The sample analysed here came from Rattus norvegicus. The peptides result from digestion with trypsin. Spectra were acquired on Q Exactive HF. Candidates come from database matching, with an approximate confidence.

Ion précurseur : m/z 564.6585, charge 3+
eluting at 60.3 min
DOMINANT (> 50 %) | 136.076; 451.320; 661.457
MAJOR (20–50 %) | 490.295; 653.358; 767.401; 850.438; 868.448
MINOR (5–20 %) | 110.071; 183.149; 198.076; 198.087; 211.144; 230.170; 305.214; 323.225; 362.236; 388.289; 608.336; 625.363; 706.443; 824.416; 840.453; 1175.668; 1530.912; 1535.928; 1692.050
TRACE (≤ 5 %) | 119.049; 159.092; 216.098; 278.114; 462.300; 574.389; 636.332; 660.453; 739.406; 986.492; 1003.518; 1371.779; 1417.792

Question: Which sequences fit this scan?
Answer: (tmtpro)-GQYNTYPIK(tmtpro)
Estimated probability: 0.99
Also possible: none

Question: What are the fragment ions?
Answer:
661.457	y3
136.076	immonium Y
451.320	y1
490.295	b2
850.438	b5-18
868.448	b5
653.358	b3
767.401	b4
183.149	int. PI-28
362.236	b1
625.363	a3
840.453	a5
305.214	intact tag
198.087	int. NT-18
211.144	int. PI
462.300	a2
216.098	int. NT
278.114	int. YN
739.406	a4
636.332	b3-17

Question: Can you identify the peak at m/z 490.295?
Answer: m/z 490.295 is b2: the first 2 residues (GQ), charge 1+.

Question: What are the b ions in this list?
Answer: b1, b2, b3, b4 and b5.